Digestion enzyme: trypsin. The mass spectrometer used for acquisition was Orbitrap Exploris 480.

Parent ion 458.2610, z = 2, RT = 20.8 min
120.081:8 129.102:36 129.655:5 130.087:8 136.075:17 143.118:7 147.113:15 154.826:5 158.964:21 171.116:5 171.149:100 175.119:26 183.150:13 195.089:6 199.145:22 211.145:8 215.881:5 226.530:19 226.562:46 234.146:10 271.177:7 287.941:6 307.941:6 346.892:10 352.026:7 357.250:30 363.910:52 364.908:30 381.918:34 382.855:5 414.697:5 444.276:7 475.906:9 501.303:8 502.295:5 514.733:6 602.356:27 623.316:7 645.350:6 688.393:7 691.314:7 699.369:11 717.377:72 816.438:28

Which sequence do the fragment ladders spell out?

The precursor appears at m/z 458.2610 with charge 2+; its neutral mass is 914.507 Da.

For the y series, read from the C-terminus and start from water plus a proton (19.018):
y1 147.113: +128.095 = K
y3 357.250: +210.137 = possibly L/I + P
y4 444.276: +87.026 = S
y5 501.303: +57.027 = G
y6 602.356: +101.053 = T
y7 717.377: +115.021 = D
y8 816.438: +99.061 = V
End of the y ladder to MH+: 99.08 = V

Together the steps give VVDTGS(210.137 Da)K, with each open stretch written as its mass.

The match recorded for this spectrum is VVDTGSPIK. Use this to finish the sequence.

210.137 Da is PI, whose residues add up to 210.137.
Its calculated mass is 914.507 Da, and the precursor gives 914.507.

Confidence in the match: 0.99
Peak labels: 171.15 a2; 717.38 y7; 129.10 y1-H2O; 357.25 y3; 816.44 y8; 602.36 y6; 199.15 b2; 147.11 y1; 183.15 int(PI-CO); 699.37 y7-H2O; 211.15 int(PI); 501.30 y5; 130.09 y1-NH3; 444.28 y4